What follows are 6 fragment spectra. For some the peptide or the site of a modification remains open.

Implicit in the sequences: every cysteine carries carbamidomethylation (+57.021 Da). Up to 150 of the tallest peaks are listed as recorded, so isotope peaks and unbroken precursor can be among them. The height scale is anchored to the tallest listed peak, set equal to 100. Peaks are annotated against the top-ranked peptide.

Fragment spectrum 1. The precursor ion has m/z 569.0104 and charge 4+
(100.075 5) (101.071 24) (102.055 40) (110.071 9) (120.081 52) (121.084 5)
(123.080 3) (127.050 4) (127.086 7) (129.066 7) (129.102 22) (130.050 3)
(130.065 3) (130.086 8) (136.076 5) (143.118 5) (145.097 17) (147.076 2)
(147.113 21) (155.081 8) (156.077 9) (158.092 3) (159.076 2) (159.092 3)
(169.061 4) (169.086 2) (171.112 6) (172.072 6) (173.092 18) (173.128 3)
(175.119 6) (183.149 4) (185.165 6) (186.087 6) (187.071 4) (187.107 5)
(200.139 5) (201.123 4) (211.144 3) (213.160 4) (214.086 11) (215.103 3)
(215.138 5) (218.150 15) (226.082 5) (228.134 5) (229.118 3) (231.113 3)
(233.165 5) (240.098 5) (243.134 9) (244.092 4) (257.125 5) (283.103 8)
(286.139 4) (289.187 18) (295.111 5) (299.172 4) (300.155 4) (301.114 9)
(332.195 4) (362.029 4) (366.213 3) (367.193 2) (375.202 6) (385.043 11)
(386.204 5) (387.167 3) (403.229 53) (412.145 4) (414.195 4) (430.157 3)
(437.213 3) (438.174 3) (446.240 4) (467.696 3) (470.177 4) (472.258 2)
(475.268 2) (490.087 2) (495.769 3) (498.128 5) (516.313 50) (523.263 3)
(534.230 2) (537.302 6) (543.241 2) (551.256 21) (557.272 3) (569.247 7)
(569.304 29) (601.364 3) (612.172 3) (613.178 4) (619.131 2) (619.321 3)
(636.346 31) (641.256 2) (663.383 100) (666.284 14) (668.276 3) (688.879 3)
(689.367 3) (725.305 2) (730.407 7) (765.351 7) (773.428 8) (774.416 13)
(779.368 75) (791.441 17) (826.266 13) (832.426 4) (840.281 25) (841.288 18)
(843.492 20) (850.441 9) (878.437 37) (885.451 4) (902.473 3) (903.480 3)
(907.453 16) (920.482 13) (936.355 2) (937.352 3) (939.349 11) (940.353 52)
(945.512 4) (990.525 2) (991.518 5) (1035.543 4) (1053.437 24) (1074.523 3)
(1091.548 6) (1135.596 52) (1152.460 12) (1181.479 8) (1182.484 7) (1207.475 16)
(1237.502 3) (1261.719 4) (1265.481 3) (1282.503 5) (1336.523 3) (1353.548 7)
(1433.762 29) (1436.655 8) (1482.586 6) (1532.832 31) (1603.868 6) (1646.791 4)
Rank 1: not identified

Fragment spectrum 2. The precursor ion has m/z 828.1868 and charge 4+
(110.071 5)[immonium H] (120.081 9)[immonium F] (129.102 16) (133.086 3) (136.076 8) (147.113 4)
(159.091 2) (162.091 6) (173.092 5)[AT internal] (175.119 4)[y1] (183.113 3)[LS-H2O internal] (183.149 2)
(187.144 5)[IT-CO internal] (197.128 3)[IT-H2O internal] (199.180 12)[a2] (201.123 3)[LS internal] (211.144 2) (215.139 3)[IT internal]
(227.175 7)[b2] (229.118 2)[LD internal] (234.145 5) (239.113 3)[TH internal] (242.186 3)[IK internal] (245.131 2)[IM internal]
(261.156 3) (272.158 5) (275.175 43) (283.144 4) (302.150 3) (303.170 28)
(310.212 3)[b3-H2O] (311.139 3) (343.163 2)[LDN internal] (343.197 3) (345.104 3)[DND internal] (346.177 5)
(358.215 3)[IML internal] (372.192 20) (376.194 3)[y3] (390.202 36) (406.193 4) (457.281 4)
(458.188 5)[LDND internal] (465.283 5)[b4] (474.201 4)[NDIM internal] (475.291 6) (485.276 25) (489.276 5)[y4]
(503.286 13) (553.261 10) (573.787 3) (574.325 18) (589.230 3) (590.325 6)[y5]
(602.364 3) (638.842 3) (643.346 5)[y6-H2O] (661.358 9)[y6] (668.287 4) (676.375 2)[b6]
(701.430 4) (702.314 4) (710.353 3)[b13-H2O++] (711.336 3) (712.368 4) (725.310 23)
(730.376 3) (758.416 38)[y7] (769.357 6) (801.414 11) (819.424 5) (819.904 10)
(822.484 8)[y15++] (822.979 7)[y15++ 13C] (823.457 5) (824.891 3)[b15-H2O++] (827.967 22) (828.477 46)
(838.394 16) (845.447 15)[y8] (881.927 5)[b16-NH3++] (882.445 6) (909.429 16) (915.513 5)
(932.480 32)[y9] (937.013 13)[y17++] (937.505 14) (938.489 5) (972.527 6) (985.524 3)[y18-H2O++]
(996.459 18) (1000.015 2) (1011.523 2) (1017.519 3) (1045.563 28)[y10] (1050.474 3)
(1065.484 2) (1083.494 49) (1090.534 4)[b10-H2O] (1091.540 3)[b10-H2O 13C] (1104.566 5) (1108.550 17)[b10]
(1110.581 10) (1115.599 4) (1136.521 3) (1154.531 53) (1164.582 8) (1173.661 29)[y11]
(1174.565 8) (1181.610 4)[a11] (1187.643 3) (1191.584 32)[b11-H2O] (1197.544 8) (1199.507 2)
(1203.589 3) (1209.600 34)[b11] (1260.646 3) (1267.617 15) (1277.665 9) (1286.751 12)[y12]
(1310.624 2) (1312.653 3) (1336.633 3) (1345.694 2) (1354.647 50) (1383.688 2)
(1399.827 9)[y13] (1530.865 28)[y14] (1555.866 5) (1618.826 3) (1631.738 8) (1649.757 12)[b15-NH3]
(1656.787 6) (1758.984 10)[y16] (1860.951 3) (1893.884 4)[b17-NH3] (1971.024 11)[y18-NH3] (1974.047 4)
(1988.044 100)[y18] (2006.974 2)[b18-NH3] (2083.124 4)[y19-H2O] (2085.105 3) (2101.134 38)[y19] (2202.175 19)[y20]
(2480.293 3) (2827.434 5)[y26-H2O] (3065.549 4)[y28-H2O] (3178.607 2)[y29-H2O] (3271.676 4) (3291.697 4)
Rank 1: IITHPNFNGNTLDNDIMLIKLSSPATLNSR
Estimated confidence: 99%
Other candidates: none
Mods: none; Chemical formula: C144H237N41O46S; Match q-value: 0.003

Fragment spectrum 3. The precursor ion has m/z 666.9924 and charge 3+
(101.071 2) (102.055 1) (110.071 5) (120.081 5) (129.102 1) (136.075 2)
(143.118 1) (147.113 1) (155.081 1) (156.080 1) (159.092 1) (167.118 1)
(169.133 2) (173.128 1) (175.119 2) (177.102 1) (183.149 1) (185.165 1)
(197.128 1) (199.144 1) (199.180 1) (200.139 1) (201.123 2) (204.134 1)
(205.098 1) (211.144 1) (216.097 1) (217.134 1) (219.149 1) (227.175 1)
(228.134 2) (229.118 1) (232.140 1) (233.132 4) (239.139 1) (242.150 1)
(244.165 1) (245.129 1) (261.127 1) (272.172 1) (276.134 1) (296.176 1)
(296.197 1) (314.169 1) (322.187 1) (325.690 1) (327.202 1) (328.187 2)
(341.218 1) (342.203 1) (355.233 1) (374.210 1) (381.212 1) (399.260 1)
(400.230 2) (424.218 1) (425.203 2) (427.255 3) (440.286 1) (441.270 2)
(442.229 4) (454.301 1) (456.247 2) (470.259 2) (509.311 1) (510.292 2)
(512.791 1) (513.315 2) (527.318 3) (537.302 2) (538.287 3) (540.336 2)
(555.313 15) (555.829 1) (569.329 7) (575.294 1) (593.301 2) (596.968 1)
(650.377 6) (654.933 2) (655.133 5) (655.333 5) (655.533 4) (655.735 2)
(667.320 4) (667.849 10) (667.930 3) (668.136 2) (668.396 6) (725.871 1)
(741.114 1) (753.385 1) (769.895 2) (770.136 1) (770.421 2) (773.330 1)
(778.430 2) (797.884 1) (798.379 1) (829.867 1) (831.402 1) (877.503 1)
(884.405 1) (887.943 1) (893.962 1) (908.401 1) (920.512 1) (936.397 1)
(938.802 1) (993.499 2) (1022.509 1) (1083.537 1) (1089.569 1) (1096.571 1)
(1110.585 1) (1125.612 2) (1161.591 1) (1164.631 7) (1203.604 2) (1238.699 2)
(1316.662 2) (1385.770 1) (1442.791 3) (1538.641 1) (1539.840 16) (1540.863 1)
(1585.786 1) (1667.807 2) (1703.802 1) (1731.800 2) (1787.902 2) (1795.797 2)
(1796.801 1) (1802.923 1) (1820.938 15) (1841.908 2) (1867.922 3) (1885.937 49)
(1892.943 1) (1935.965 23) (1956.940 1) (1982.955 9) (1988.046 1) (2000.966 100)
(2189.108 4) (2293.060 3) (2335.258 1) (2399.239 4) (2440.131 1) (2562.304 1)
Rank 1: unknown

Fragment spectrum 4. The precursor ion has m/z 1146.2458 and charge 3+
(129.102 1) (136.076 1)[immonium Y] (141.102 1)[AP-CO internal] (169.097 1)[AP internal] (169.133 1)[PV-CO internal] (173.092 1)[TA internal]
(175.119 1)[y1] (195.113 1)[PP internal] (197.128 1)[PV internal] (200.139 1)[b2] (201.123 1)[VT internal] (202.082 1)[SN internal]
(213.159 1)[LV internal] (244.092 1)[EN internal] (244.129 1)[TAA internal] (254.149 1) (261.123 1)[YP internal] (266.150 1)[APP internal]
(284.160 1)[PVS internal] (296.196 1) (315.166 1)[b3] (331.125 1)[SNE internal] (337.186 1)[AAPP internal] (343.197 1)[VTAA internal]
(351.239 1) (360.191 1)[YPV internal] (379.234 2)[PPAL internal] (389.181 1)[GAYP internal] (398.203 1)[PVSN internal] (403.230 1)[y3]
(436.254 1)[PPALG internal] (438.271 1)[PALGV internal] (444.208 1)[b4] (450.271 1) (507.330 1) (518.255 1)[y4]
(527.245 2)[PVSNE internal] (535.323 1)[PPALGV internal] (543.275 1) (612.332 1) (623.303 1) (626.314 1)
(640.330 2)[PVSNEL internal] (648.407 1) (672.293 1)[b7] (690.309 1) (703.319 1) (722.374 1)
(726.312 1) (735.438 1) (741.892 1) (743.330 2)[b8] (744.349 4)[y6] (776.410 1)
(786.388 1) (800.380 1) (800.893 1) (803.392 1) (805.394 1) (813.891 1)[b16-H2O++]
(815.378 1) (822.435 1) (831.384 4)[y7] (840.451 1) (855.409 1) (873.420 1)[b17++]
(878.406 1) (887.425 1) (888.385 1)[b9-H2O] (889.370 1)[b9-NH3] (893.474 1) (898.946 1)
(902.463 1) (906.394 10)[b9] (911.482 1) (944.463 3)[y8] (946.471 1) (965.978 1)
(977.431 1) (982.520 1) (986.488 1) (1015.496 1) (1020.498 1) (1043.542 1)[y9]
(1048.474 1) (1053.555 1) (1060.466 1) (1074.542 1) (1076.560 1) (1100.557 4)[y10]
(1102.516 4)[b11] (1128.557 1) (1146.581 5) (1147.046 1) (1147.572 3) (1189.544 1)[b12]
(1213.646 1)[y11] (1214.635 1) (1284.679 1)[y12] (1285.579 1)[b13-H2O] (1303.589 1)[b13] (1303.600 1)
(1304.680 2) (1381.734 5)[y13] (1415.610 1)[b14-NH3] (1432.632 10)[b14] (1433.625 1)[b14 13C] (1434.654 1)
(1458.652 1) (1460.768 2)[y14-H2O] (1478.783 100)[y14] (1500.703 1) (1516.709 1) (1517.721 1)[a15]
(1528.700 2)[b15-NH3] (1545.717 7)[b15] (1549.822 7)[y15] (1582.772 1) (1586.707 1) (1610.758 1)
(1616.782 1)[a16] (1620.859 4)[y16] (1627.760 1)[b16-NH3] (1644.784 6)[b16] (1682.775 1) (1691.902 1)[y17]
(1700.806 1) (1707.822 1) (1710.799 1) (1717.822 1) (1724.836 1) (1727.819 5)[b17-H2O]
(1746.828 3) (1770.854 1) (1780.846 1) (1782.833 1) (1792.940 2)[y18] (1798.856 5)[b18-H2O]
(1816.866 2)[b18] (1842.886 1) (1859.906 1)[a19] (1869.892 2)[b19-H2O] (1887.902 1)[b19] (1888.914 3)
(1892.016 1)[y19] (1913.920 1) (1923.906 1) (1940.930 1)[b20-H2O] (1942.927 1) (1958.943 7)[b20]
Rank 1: KADENGGAYPVSNELVTAAAPPALGVLSPEDIDR
Estimated confidence: 99%
Other candidates: none
Mods: none; Chemical formula: C149H238N40O53; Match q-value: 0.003

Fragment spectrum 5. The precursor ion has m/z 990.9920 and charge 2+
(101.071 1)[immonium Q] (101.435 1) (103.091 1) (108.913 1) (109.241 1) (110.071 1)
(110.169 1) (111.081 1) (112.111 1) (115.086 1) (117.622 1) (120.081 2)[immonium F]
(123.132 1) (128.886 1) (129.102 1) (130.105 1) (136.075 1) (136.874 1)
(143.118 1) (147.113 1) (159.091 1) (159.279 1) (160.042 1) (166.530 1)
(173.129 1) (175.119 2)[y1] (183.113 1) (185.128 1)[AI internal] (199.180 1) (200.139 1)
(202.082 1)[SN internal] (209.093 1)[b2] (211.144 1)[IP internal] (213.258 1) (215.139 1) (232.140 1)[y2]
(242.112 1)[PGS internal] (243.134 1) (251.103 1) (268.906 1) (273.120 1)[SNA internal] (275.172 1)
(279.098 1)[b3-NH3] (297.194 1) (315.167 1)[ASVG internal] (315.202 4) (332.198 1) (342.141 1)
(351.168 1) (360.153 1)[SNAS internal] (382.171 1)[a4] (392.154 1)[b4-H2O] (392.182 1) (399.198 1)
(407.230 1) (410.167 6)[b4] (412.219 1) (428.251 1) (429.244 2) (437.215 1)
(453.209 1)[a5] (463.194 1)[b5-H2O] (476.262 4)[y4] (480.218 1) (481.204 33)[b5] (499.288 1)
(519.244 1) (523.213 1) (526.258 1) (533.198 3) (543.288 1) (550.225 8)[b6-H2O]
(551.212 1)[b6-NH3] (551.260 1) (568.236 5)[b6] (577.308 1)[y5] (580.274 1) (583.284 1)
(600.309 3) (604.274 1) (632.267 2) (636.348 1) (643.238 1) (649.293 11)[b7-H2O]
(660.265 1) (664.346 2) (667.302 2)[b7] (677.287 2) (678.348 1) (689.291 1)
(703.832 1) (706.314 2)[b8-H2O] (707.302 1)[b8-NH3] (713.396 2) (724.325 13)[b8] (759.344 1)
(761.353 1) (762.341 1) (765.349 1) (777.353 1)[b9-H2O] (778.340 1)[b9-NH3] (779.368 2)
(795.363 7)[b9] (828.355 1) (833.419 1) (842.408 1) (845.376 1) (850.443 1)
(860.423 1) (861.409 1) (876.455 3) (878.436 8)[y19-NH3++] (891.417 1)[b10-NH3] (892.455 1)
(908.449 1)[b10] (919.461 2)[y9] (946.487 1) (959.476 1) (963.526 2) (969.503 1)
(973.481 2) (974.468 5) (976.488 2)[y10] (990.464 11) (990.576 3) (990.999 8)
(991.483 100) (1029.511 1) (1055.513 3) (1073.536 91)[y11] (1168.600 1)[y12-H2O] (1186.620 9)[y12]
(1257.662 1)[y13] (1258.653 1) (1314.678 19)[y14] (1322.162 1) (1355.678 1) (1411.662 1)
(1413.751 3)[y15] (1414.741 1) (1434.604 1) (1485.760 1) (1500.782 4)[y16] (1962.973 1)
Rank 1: (pyro)-QPSNASVGAIPGPGSTTPFGR
Estimated confidence: 99%
Other candidates: none
Mods: cyclisation to pyroglutamate on the N-terminus; Chemical formula: C86H133N25O29; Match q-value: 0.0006

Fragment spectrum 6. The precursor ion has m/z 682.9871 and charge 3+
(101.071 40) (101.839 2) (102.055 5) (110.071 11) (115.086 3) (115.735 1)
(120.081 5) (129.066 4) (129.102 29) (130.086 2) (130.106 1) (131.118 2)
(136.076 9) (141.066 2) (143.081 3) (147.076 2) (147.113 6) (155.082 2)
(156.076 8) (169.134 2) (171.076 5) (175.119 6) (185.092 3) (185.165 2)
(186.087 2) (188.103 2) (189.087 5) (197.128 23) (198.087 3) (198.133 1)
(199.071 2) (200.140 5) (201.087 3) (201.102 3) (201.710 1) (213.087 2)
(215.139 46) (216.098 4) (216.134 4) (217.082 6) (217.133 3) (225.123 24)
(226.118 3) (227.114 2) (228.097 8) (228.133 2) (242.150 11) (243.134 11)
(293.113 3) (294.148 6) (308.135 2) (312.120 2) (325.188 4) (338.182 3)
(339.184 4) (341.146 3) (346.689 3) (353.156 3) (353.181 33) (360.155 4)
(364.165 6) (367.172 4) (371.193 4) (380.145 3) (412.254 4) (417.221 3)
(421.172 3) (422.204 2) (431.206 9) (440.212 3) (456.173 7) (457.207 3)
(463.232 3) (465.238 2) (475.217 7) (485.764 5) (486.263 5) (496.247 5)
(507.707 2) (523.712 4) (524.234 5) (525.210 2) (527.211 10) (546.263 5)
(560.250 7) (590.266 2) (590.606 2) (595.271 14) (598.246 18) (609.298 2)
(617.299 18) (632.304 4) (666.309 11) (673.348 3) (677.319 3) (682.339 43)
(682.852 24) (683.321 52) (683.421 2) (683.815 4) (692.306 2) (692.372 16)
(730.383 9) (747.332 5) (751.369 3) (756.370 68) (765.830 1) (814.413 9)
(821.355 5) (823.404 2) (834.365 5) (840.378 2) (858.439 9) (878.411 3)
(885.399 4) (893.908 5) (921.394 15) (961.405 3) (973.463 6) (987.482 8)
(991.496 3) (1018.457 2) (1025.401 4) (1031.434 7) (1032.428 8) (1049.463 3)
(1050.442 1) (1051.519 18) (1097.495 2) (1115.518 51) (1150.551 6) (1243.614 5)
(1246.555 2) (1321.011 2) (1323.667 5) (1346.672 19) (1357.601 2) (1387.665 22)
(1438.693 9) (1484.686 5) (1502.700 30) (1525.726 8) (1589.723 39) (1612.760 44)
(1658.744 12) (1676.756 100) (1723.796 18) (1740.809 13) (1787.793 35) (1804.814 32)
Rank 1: not identified

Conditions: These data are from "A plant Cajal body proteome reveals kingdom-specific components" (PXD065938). The sample was sourced from Nicotiana benthamiana. Proteins were proteolysed with trypsin. Fragments with a clear isotope pattern were recalculated as singly charged ions.